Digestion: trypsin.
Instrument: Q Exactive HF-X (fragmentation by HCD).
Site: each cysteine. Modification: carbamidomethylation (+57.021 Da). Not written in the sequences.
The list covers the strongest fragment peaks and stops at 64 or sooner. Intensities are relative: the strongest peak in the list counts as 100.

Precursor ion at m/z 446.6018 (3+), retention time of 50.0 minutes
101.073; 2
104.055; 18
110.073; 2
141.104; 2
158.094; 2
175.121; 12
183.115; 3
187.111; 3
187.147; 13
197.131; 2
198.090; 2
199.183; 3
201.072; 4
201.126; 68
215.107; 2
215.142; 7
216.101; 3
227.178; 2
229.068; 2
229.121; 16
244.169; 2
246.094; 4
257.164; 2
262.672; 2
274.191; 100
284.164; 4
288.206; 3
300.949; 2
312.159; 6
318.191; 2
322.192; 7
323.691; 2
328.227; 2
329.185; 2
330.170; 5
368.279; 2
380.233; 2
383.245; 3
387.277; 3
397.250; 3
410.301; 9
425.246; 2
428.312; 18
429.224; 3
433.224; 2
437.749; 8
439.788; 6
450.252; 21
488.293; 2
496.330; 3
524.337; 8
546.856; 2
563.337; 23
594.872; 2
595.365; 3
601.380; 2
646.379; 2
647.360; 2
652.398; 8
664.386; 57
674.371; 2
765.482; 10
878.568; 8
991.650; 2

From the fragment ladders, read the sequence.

The neutral mass of the precursor (m/z 446.6018, 3+) is 1336.784 Da.

y ions read from the C-terminal end; the starting point is water plus a proton (19.018):
y1 175.121: +156.103 = R
y2 288.206: +113.085 = L/I
y3 387.277: +99.071 = V
y4 524.337: +137.060 = H
y5 652.398: +128.061 = Q
y6 765.482: +113.084 = L/I
y7 878.568: +113.086 = L/I
y8 991.650: +113.082 = L/I
From the final y ion to the full peptide (MH+): 346.14 = a gap (residues unknown)

These singly charged ions give only part of the sequence: <346.14>LLLQHVLR. Leu and Ile weigh the same, so both are written L.

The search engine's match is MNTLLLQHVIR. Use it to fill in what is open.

346.14 Da is MNT, whose residues add up to 346.131.
Calculated mass 1336.765 Da; observed 1336.784 Da.

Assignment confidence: 99%
Fragment matches: 104.055 (imm(M)); 175.121 (y1); 765.482 (y6); 878.568 (y7); 652.398 (y5); 524.337 (y4); 439.788 (y7++); 246.094 (b2); 383.245 (y6++); 496.330 (y8++); 387.277 (y3); 288.206 (y2); 595.365 (y10-NH3++); 546.856 (y9++); 229.068 (b2-NH3); 101.073 (imm(Q)); 262.672 (y4++); 158.094 (y1-NH3); 318.191 (y5-NH3++); 991.650 (y8); 594.872 (y10-H2O++); 110.073 (imm(H))
Probably co-isolated: DLTLQFR [z=2] - 229.121 (b2); 322.192 (y2); 330.170 (b3); 450.252 (y3); 563.337 (y4); 664.386 (y5)